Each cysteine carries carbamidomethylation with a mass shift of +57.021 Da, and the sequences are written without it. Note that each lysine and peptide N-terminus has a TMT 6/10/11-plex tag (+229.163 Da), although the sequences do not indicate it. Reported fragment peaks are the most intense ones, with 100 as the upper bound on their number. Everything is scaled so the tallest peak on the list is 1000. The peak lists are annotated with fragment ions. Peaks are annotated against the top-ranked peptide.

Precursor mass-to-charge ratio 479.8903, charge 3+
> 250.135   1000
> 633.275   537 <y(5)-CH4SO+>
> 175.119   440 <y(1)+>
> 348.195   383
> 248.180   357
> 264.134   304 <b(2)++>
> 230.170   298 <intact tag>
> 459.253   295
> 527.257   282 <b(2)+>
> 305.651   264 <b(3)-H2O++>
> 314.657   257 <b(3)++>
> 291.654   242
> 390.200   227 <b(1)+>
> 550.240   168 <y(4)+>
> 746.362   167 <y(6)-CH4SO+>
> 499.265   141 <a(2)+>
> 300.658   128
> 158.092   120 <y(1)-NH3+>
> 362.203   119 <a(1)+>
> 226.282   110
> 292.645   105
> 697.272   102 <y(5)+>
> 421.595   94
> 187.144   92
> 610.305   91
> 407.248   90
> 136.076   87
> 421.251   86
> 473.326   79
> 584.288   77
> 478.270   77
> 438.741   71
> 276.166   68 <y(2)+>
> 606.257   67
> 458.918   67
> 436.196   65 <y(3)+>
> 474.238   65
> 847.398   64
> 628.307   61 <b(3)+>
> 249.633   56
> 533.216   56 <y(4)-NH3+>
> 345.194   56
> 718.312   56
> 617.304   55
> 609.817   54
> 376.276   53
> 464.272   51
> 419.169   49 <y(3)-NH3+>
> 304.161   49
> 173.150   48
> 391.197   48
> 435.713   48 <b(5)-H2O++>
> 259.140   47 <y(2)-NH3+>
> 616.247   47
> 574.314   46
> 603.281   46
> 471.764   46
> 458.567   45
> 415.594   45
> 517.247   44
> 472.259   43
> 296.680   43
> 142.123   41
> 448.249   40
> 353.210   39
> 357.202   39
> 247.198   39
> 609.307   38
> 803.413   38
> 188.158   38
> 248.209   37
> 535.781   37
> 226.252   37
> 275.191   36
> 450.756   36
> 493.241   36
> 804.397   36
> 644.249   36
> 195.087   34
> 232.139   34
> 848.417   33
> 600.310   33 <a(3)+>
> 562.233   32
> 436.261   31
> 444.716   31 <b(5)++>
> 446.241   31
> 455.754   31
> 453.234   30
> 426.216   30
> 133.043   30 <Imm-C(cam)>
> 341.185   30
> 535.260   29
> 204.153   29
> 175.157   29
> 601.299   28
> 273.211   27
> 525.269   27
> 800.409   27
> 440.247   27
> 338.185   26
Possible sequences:
#1 CHTIM[Oxidation]NCTR (99%)
Modifications: oxidation on M5 | Calculated mass: 1436.6526 Da | Intensity explained: 40% | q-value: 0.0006 | Organism: Homo sapiens | Order taken from the database: none

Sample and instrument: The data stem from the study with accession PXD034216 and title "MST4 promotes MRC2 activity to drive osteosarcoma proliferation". Sample from Homo sapiens. Sample conditions: strain: SaOS-2; material: osteosarcoma cells; tmt mix: MST4 overexpression and empty vector control, three replicates each. The enzyme used for digestion was trypsin. Which instrument and fragmentation? Orbitrap Fusion and HCD.